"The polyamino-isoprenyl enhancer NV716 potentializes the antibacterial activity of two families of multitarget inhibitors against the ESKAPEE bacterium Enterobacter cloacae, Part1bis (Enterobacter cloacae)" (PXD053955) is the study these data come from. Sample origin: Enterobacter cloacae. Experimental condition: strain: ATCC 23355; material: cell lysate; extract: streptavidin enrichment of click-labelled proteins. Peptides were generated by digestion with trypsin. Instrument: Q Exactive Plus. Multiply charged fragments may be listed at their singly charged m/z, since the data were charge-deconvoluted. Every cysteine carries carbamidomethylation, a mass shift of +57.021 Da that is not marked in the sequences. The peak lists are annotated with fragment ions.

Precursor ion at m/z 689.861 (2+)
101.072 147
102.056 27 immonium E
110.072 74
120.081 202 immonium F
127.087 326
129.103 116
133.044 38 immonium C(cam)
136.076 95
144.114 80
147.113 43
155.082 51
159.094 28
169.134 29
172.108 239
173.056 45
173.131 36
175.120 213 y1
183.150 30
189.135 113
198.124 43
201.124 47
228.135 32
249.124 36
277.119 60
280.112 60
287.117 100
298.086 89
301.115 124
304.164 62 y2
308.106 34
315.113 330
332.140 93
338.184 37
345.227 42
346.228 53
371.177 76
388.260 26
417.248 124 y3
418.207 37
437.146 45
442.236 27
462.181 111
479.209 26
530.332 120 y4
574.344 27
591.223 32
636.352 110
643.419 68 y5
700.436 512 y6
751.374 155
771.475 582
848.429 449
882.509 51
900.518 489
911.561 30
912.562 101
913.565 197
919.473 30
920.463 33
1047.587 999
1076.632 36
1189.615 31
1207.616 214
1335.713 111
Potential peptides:
1. KCFENGLILER | 99%
Modifications: only the fixed ones
Elemental formula: C60H99N17O18S
Calculated monoisotopic mass: 1377.7075 Da
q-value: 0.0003
From protein: Diaminobutyrate--2-oxoglutarate transaminase (DP202_00275, A0A330GH07)
Measured neutral mass: 1377.707 Da
Stretches of unproven order: K1-N5